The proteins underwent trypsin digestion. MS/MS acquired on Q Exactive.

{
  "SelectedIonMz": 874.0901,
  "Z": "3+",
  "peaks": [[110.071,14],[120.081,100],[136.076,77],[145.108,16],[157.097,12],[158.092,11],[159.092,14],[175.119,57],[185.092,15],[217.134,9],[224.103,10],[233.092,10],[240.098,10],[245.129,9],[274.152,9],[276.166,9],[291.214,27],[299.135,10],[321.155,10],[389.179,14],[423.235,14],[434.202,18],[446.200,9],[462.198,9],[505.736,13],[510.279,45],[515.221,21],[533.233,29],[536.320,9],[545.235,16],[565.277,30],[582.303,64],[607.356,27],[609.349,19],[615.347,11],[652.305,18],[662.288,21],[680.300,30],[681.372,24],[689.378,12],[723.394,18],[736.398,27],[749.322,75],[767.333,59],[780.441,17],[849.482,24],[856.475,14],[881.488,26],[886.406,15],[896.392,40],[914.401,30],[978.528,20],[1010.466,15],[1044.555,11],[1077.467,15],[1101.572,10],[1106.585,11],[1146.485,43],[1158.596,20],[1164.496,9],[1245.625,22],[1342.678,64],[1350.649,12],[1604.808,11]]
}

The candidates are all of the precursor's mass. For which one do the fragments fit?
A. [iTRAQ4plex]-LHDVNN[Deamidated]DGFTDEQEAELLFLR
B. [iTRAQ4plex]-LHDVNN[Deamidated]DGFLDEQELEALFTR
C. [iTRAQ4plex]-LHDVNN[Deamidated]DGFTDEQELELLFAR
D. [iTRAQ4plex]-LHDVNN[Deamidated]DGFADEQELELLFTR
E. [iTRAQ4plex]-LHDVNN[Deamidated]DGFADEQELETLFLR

The answer is B.

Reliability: 0.90
Other contenders: [iTRAQ4plex]-LHDVN[Deamidated]NDGFLDEQELEALFTR: 0.05
Peak assignments (best match): immonium H (110.07); immonium F (120.08); cleaved tag (145.11); y1-NH3 (158.09); y1 (175.12); y2 (276.17); y3 (423.24); b8 2+ (505.74); b3 (510.28); y4 (536.32); y5 (607.36); b4 (609.35); b5 (723.39); y6 (736.40); y7 (849.48); b14 2+ (886.41); y8 (978.53); b8 (1010.47); y9 (1106.59); y11 (1350.65)
Likely interfering peptide: [iTRAQ4plex]-EDGSFSFYSLPSGGYTVVPFYR [z=3] - b2 (389.18); b3 (446.20); b4 (533.23); y4 (582.30); b5 (680.30); y5 (681.37); b6 (767.33); y6 (780.44); y7 (881.49); b7 (914.40); y8 (1044.56); b8 (1077.47); y9 (1101.57); y10 (1158.60); b9 (1164.50); y11 (1245.63); y12 (1342.68)